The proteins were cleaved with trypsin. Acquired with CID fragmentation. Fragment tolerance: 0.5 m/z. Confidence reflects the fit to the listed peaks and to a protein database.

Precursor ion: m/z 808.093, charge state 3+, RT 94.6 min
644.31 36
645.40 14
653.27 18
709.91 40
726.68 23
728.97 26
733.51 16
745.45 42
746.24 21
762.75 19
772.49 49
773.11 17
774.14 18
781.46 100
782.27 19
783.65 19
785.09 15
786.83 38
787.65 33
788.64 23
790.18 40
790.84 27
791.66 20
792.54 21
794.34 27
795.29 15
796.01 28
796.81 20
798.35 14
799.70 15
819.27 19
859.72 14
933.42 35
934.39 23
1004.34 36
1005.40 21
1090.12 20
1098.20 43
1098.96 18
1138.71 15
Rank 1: (cam)-GAVPYVQAFDSLLANPVAEYLK
Certainty: 0.40
Not ruled out: none
Neutral mass: 2421.257 Da
Assigned peaks: 644.31 b6, 645.40 b6 isotope, 653.27 b12++, 709.91 b13++, 745.45 b14++, 772.49 b7, 790.18 y14++, 819.27 y7, 933.42 y8, 934.39 y8 isotope, 1004.34 y9, 1005.40 y9 isotope, 1138.71 b21++